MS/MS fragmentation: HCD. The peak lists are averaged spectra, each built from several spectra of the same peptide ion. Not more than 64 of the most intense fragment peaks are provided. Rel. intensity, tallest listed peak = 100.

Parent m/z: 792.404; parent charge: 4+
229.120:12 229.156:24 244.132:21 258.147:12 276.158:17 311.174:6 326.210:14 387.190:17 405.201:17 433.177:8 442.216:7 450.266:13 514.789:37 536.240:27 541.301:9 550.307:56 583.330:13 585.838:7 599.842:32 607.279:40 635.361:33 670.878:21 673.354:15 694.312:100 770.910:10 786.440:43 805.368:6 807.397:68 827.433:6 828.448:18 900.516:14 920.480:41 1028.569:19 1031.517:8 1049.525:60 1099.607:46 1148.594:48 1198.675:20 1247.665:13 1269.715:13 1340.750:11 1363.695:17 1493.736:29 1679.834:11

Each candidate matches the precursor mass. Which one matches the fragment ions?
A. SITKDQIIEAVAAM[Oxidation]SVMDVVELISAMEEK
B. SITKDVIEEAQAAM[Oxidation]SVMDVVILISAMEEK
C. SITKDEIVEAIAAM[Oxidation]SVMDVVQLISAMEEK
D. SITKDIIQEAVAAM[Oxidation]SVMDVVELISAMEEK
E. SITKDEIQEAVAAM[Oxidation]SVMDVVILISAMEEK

Answer: A
Totals of matched b and y ions: 25 for A, 7 for B, 7 for C, 23 for D and 7 for E.

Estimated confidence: high, 90%
Other contenders: SITKDQIIEAVAAMSVM[Oxidation]DVVELISAMEEK (very low, 10%)
Peak labels (best match):
229.120  internal VE
244.132  internal KD
258.147  y2-H2O
276.158  y2
387.190  y3-H2O
405.201  y3
433.177  internal SVMD
450.266  b8++
514.789  b9++
536.240  y4
541.301  b10-H2O++
550.307  b10++
599.842  b11++
607.279  y5
635.361  b12++
670.878  b13++
673.354  b6
694.312  y6
786.440  b7
807.397  y7
828.448  b16-H2O++
920.480  y8
1028.569  b9
1031.517  y9-H2O
1049.525  y9
1099.607  b10
1148.594  y10
1198.675  b11
1247.665  y11
1269.715  b12
1340.750  b13
1493.736  y13
1679.834  y15